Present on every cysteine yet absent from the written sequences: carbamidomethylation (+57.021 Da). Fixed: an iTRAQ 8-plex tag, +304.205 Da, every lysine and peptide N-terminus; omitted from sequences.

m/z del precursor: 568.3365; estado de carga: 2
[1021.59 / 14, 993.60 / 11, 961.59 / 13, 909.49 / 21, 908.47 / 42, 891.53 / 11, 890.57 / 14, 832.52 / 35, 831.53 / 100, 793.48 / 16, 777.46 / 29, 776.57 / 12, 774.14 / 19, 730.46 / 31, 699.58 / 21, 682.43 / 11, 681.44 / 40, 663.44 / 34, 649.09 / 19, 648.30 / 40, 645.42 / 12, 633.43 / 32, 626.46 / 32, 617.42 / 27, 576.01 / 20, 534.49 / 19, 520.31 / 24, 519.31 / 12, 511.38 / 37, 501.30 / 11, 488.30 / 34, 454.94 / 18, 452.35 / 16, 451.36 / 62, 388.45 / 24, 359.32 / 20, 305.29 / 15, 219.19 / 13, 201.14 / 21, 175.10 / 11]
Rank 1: TIEELAR (confidence 65%); TLEEAIR (confidence 35%)
Different peptides fit this precursor.
Neutral mass: 1134.658 Da
Peak annotations, taking the likeliest candidate:
* 648.30 = b3
* 488.30 = y4
* 730.46 = y6
* 777.46 = b4
* 617.42 = y5
* 359.32 = y3
* 890.57 = b5
* 961.59 = b6
* 519.31 = b2
* 501.30 = b2-18
* 175.10 = y1

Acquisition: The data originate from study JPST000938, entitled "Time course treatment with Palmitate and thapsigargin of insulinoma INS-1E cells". Biological source: Rattus rattus. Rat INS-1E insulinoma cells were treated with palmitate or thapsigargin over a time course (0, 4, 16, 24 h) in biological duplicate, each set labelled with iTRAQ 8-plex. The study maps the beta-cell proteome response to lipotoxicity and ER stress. Conditions of this sample: material: INS-1E insulinoma cells; strain: INS-1E. Peptides were generated by digestion with trypsin. For these measurements the instrument was LTQ Orbitrap Velos and fragmentation was done by CID. Expect fragment mass errors of up to 0.5 m/z.